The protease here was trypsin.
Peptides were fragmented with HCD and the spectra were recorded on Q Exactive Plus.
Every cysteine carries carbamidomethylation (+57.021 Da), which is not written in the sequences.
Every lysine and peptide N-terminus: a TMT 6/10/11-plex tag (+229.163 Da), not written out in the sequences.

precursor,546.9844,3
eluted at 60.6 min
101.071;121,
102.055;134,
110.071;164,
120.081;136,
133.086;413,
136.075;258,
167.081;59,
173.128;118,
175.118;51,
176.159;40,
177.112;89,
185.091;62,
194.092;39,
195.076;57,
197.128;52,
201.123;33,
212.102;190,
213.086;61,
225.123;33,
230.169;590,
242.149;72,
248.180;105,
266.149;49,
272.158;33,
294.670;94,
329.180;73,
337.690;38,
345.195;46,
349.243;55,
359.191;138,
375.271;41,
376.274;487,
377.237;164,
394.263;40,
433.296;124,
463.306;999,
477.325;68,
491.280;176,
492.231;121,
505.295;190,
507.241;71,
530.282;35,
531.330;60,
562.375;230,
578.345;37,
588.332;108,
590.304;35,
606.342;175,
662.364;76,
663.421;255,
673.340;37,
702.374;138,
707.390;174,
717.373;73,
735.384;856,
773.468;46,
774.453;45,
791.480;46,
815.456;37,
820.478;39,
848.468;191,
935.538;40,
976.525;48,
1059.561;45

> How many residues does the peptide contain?
A total of 10 residues.

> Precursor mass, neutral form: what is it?
Neutral mass: 1637.931 Da; formula: (m/z − 1.00728) × 3.

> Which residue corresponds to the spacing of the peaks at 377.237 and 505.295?
Delta = 128.058; match: glutamine (Q) (residue mass 128.059).

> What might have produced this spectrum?
FQTEIQTVSK
Reliability: 99%
Other candidates: none in contention

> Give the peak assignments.
101.071 is imm. Q, 102.055 is imm. E, 120.081 is imm. F, 173.128 is internal-TV-CO, 201.123 is internal-TV, 230.169 is intact tag, 242.149 is internal-IQ, 329.180 is internal-QTV, 349.243 is a1, 376.274 is y1, 377.237 is b1, 463.306 is y2, 505.295 is b2, 562.375 is y3, 578.345 is a3, 588.332 is b3-H2O, 606.342 is b3, 663.421 is y4, 707.390 is a4, 717.373 is b4-H2O, 735.384 is b4, 773.468 is y5-H2O, 774.453 is y5-NH3, 791.480 is y5, 820.478 is a5, 848.468 is b5, 976.525 is b6, 1059.561 is b7-H2O

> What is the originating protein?
Aspartate--tRNA ligase, cytoplasmic (Dars1, Q922B2), residues 321 to 330.

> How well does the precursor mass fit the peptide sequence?
Expected m/z 546.9871; deviation -4.9 ppm.

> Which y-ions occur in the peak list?
y1, y2, y3, y4 and y5.